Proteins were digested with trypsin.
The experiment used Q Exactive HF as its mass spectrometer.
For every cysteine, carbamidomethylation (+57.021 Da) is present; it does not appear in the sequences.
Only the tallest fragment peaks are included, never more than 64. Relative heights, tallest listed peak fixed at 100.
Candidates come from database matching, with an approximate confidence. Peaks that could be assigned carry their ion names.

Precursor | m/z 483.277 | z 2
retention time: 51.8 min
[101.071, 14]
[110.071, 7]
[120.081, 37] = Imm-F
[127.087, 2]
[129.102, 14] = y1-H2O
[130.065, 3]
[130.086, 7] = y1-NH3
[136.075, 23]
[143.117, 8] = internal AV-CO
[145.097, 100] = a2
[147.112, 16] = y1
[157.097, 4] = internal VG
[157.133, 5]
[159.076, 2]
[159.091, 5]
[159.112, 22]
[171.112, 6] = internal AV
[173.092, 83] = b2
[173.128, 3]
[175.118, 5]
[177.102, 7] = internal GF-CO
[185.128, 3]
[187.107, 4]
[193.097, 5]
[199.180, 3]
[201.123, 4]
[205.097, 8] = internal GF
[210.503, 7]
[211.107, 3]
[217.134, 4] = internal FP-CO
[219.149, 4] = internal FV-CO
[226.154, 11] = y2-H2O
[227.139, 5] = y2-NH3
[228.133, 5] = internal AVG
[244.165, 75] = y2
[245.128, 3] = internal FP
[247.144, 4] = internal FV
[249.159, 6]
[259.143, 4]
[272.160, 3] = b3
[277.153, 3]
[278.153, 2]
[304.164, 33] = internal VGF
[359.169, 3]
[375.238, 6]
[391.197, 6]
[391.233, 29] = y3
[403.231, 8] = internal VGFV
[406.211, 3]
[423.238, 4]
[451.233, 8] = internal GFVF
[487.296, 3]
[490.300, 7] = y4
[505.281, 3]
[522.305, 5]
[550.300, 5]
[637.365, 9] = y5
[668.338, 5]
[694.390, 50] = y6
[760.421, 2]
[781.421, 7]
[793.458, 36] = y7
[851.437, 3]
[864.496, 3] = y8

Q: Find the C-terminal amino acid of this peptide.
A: Lysine, K.

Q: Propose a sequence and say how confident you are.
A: TAVGFVFPK
Reliability: firm

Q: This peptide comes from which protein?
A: Uncharacterized protein LOC116303762 (LOC116303762, A0A6P8ISL7, Actinia tenebrosa), residues 546 to 554.

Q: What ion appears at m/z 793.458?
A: The peak at m/z 793.458 comes from y7, that is, the last 7 residues (VGFVFPK), charge 1+.

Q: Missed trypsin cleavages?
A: No missed sites.